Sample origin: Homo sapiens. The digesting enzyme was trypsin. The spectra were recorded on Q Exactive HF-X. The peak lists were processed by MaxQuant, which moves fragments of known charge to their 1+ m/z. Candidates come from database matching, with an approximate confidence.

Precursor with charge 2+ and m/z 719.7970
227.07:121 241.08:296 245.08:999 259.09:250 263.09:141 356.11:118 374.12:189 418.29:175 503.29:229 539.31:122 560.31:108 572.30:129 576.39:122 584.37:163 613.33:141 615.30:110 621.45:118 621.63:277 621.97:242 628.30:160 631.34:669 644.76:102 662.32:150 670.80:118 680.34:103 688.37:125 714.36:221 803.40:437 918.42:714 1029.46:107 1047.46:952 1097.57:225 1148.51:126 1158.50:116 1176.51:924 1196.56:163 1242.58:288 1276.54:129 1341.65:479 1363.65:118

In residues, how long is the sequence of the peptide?
15 residues long.

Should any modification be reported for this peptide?
Yes. Reportable: a SILAC label on K1.

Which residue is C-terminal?
It is aspartate (D).

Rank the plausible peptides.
{"K(+4.03)GQGGAGAGDDEEED": "99%"}

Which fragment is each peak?
internal-EE-H2O (241.08) | y2-H2O+ (245.08) | internal-EE (259.09) | y2+ (263.09) | y3-H2O+ (374.12) | b6+ (503.29) | b7+ (560.31) | b8-H2O+ (613.33) | b14-NH3++ (644.76) | b9+ (688.37) | b10+ (803.40) | b11+ (918.42) | b12-H2O+ (1029.46) | b12+ (1047.46) | a13+ (1148.51) | b13-H2O+ (1158.50) | b13+ (1176.51)

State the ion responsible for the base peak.
The m/z 245.08 peak is y2-H2O+, meaning the last 2 residues (ED), charge 1+ after loss of water.

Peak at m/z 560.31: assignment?
The signal at m/z 560.31 corresponds to b7+, namely the first 7 residues (KGQGGAG), charge 1+.

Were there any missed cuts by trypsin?
The peptide contains none.

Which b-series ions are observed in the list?
b6, b7, b9, b10, b11, b12 and b13.